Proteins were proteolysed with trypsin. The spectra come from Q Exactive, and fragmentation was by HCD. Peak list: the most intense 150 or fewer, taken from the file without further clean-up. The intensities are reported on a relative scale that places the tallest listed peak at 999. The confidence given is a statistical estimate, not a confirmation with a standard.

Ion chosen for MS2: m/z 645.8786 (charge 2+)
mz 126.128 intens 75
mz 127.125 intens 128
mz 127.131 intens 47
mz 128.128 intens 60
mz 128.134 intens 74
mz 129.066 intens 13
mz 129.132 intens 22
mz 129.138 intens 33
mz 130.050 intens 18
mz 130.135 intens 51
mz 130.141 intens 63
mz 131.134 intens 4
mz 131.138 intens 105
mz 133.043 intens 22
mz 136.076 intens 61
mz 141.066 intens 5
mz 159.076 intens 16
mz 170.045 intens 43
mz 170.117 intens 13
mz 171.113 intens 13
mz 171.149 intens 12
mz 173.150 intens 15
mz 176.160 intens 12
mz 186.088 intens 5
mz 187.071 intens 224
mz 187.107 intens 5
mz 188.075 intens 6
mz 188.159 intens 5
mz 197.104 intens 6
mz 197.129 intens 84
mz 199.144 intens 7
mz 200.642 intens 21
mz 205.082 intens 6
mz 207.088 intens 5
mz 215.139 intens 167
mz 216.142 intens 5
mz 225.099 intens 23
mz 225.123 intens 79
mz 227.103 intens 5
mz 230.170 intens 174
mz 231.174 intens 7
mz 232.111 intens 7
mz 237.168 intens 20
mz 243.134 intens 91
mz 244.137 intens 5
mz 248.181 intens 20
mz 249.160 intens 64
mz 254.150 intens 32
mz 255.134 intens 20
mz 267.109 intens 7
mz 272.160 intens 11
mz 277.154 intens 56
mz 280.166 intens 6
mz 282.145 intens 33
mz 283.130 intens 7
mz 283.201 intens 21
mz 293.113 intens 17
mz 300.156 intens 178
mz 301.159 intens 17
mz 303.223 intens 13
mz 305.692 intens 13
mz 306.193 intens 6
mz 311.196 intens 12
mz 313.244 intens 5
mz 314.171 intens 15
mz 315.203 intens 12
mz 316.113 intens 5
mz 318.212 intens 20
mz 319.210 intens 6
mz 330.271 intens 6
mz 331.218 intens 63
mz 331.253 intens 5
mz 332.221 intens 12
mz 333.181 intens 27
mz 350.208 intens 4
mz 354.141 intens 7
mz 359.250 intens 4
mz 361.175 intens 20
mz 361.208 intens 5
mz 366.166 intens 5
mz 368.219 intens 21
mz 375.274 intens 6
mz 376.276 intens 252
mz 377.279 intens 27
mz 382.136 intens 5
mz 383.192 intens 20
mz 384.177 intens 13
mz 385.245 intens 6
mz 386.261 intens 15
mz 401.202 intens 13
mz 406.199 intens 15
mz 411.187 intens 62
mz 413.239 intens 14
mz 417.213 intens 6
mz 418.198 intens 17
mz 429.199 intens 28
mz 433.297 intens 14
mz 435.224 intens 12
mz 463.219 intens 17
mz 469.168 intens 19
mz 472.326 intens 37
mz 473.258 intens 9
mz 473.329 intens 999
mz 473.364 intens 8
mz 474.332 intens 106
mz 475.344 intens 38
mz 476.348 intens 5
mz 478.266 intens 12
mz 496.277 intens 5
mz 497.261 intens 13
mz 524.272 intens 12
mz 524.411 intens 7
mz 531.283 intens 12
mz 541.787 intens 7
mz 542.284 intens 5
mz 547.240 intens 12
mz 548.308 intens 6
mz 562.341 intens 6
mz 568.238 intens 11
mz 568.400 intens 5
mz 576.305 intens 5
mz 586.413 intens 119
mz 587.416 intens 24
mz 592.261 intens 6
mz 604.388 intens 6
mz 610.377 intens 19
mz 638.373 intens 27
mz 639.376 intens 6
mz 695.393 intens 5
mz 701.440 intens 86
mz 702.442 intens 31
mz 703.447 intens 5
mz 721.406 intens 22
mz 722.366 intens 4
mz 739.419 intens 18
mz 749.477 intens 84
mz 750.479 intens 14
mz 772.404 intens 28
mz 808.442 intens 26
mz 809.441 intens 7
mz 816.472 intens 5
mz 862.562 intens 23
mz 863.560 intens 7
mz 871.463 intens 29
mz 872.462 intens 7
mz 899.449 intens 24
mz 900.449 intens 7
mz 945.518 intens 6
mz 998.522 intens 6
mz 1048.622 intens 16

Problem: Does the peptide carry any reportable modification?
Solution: Yes. Modification entry: a TMT 6/10/11-plex tag on K9.

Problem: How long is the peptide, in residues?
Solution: 9 residues long.

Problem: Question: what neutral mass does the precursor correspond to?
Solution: A neutral mass of 1289.743 Da follows from (m/z − 1.00728) × 2.

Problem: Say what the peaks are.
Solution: y1 376.276, y2 473.329, y3 586.413, y4 749.477, y5 862.562, y7 1048.622, b2 243.134, b3 300.156, b4 429.199, y1-NH3 359.250, y3-H2O 568.400, b2-H2O 225.123, b3-H2O 282.145, b4-H2O 411.187, b5-H2O 524.272, a2 215.139, a3 272.160, a4 401.202, int(GE-CO) 159.076, int(IG) 171.113, int(GE) 187.071, int(LY-CO) 249.160, int(LY) 277.154, int(ELY) 406.199, int(IGEL) 413.239, int(GELY) 463.219, imm Y 136.076, cleaved tag 230.170, tag reporter 126.128, tag reporter 127.125, tag reporter 127.131, tag reporter 128.128, tag reporter 128.134, tag reporter 129.132, tag reporter 129.138, tag reporter 130.135, tag reporter 130.141, tag reporter 131.134, tag reporter 131.138, int(GE) M+1 188.075, a2 M+1 216.142, cleaved tag M+1 231.174, b2 M+1 244.137, b3 M+1 301.159, y1 M+1 377.279, y2 M+1 474.332, y3 M+1 587.416, y4 M+1 750.479, y5 M+1 863.560

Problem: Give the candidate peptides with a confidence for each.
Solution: EIGELYLPK(tmt)
Estimated probability: 0.99

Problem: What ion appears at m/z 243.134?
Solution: The signal at m/z 243.134 is annotated b2: the first 2 residues (EI), charge 1+.